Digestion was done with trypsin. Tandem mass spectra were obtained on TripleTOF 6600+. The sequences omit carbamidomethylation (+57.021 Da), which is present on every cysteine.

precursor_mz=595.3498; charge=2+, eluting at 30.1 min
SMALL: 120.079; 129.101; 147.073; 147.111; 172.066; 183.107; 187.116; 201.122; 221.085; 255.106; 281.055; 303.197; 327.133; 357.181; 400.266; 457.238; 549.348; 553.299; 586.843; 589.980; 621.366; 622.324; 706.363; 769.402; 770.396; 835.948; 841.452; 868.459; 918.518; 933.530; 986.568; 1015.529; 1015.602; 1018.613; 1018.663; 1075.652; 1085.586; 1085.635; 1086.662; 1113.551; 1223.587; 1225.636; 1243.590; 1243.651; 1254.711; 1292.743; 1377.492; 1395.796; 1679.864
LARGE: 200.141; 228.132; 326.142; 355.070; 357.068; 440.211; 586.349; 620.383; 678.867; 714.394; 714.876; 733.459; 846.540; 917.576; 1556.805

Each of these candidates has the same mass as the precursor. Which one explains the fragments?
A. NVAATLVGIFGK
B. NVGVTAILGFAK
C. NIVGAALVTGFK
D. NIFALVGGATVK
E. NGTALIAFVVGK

Choice E (NGTALIAFVVGK). Totals of matched b and y ions: 6 for A, 2 for B, 3 for C, 3 for D and 11 for E.

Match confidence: 0.99
What each peak is: y6 at 620.383 | y7 at 733.459 | y9 at 917.576 | y8 at 846.540 | precursor-18^2 at 586.349 | b5-17 at 440.211 | b4-18 at 326.142 | b3-18 at 255.106 | b4-17 at 327.133 | y5 at 549.348 | precursor-17^2 at 586.843 | imm F at 120.079 | y3 at 303.197 | b5 at 457.238 | b6-17 at 553.299 | y1 at 147.111 | y11 at 1075.652 | y10 at 1018.613 | y1-18 at 129.101 | b10 at 986.568